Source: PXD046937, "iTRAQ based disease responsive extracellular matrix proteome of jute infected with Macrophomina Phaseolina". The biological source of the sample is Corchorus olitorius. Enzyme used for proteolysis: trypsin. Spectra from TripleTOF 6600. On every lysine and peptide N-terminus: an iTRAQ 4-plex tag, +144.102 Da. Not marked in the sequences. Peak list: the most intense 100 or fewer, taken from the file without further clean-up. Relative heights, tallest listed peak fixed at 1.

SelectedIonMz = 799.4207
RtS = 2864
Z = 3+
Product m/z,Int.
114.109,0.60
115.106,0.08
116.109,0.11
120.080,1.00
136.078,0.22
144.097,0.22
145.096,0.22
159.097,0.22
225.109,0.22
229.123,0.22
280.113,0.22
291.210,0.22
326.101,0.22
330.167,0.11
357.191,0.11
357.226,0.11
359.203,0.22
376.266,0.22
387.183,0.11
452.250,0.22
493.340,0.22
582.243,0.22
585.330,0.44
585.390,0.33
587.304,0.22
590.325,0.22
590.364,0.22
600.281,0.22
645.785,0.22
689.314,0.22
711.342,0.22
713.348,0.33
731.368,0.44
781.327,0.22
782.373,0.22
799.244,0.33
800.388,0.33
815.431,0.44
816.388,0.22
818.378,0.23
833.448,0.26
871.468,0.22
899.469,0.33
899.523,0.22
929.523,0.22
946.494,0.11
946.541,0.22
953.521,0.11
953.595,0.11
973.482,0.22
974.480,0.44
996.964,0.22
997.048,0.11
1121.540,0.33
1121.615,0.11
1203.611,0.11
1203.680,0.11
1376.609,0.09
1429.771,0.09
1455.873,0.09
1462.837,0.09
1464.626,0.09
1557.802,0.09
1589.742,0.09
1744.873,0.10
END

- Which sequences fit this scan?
  DVLDGSSVGFVETLENDLAK (99%)

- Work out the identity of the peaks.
  114.11 [tag reporter], 115.11 [tag reporter], 116.11 [tag reporter], 120.08 [imm F], 291.21 [y1], 330.17 [internal VET], 359.20 [b2], 587.30 [b4], 590.36 [y4], 713.35 [b6-H2O], 731.37 [b6], 815.43 [y6-H2O], 816.39 [y6-NH3], 818.38 [b7], 833.45 [y6], 899.47 [b8-H2O], 929.52 [y7-NH3], 946.49 [a9], 946.54 [y7], 974.48 [b9], 1121.54 [b10]

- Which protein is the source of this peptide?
  phosphoglycerate mutase (2,3-diphosphoglycerate-independent) (COLO4_21259, A0A1R3IUK4), residues 172 to 191; it is shared, with other genes numbering 1.

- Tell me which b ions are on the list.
  b2, b4, b6, b7, b9 and b10.

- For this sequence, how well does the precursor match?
  The theoretical value, m/z 799.4193, yields a relative error of +1.7 ppm.